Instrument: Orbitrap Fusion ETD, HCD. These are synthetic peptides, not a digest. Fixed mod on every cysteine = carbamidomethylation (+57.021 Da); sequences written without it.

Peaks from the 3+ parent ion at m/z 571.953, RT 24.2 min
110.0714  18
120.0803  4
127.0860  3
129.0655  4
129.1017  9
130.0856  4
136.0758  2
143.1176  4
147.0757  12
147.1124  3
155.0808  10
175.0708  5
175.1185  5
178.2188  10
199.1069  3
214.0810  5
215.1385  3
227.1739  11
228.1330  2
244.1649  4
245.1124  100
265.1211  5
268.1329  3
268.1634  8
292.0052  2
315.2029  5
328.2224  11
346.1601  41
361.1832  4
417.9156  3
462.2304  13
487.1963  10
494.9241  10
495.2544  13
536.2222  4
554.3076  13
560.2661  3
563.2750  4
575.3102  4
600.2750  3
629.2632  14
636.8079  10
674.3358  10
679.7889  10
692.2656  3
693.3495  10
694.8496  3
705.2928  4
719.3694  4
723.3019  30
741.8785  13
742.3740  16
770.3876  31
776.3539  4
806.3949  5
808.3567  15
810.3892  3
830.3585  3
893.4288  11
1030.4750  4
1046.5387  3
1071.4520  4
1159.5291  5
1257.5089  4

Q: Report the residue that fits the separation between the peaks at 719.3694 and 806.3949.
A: A gap of 87.0255 fits serine (S), residue mass 87.0320.

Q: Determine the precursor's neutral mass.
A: Result 1712.837 Da; calc: (m/z − 1.00728) × 3.

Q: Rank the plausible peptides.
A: SSGPLIEHSSGSLTGER (confident)

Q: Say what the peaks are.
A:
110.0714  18 imm(H)
120.0803  4 none
127.0860  3 none
129.0655  4 none
129.1017  9 none
130.0856  4 none
136.0758  2 none
143.1176  4 none
147.0757  12 a(2)
147.1124  3 none
155.0808  10 none
175.0708  5 b(2)
175.1185  5 y(1)
178.2188  10 none
199.1069  3 none
214.0810  5 b(3)-H2O
215.1385  3 none
227.1739  11 none
228.1330  2 none
244.1649  4 none
245.1124  100 none
265.1211  5 none
268.1329  3 none
268.1634  8 int(GPL)
292.0052  2 none
315.2029  5 none
328.2224  11 none
346.1601  41 none
361.1832  4 y(3)
417.9156  3 none
462.2304  13 y(4)
487.1963  10 none
494.9241  10 y(14)³⁺
495.2544  13 y(14)³⁺ M+1
536.2222  4 none
554.3076  13 none
560.2661  3 none
563.2750  4 none
575.3102  4 y(5)
600.2750  3 none
629.2632  14 none
636.8079  10 y(12)²⁺
674.3358  10 none
679.7889  10 none
692.2656  3 none
693.3495  10 y(13)²⁺
694.8496  3 none
705.2928  4 none
719.3694  4 y(7)
723.3019  30 none
741.8785  13 y(14)²⁺
742.3740  16 y(14)²⁺ M+1
770.3876  31 none
776.3539  4 none
806.3949  5 y(8)
808.3567  15 none
810.3892  3 none
830.3585  3 none
893.4288  11 y(9)
1030.4750  4 y(10)
1046.5387  3 none
1071.4520  4 none
1159.5291  5 y(11)
1257.5089  4 none